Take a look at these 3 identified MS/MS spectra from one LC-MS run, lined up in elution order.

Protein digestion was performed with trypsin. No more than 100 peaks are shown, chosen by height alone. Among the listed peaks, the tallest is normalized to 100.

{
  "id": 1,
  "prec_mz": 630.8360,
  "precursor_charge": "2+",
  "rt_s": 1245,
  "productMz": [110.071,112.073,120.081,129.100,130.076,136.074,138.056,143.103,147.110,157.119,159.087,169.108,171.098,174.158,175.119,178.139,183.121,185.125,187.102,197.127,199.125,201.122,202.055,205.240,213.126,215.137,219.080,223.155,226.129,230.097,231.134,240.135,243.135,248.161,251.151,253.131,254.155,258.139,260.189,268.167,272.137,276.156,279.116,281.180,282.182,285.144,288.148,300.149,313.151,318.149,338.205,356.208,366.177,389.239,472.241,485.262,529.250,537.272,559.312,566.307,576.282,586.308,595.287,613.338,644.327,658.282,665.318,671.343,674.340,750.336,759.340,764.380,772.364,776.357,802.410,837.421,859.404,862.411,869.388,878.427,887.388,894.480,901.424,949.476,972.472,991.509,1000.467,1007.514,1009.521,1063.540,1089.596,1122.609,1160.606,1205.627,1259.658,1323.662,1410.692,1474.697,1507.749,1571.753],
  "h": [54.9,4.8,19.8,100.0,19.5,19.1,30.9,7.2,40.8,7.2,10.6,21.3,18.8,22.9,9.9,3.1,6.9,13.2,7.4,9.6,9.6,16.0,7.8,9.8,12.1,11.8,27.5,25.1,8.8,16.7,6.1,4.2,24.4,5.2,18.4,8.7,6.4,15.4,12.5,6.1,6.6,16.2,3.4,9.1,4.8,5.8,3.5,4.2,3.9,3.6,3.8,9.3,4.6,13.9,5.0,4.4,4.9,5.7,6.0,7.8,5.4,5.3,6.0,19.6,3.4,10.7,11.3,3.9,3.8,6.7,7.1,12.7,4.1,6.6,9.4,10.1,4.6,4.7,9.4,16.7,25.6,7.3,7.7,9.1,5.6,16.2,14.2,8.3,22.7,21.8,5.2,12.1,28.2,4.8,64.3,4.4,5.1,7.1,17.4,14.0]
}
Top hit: HLDYETQILK selected as M+1
Probability: 0.99
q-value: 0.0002
Ion assignments: 147.110 is y1; 894.480 is y7; 1009.521 is y8; 1122.609 is y9; 251.151 is b2; 366.177 is b3; 529.250 is b4; 658.282 is b5; 759.340 is b6; 887.388 is b7; 1000.467 is b8; 129.100 is y1-H2O; 991.509 is y8-H2O; 869.388 is b7-H2O; 223.155 is a2; 972.472 is a8; 1259.658 is precursor; 472.241 is int ETQI; 110.071 is immonium H; 136.074 is immonium Y

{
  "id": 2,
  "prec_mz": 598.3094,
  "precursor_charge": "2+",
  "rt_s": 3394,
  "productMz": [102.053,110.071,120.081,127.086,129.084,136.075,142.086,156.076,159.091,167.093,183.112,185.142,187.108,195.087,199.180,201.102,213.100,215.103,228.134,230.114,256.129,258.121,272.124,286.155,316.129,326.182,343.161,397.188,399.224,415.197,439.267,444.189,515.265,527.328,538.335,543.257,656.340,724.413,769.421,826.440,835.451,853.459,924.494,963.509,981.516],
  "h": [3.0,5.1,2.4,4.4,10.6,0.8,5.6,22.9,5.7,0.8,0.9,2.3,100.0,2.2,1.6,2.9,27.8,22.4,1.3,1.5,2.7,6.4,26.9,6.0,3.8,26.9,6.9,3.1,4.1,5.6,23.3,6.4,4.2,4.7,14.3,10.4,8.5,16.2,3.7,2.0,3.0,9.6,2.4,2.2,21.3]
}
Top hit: DVGAEWVILGH
Probability: 0.99
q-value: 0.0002
Termini: one end was not made by the enzyme
Ion assignments: 156.076 is y1; 213.100 is y2; 326.182 is y3; 439.267 is y4; 538.335 is y5; 724.413 is y6; 853.459 is y7; 924.494 is y8; 981.516 is y9; 215.103 is b2; 272.124 is b3; 343.161 is b4; 195.087 is y2-H2O; 835.451 is y7-H2O; 963.509 is y9-H2O; 187.108 is a2; 228.134 is int VGA; 286.155 is int WV; 316.129 is int EW; 397.188 is int EWV-H2O; 415.197 is int EWV; 444.189 is int GAEW; 110.071 is immonium H; 159.091 is immonium W

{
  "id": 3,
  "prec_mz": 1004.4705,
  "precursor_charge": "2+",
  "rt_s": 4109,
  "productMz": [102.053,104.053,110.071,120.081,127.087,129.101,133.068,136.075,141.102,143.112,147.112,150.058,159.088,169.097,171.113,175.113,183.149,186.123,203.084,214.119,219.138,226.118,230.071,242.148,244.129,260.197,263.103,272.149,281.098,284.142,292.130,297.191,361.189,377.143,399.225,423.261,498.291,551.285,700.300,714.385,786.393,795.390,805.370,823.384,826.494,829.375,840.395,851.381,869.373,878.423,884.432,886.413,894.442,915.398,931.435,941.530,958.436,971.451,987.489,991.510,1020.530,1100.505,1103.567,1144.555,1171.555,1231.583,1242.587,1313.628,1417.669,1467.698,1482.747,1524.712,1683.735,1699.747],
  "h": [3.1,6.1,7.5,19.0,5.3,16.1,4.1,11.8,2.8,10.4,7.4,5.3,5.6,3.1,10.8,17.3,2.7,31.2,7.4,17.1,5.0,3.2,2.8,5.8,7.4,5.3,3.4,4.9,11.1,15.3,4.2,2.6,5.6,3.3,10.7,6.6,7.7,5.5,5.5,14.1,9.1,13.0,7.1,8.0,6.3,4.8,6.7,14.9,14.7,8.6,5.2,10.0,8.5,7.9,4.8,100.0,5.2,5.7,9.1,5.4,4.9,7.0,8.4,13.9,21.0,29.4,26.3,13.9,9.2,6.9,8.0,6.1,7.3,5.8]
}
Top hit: NVFDNWSSDDIYQYLK selected as M+1
Probability: 0.85
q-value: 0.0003
Ion assignments: 147.112 is y1; 260.197 is y2; 423.261 is y3; 714.385 is y5; 1144.555 is y9; 1231.583 is y10; 1417.669 is y11; 214.119 is b2; 361.189 is b3; 129.101 is y1-H2O; 186.123 is a2; 377.143 is int FDN; 120.081 is immonium F; 136.075 is immonium Y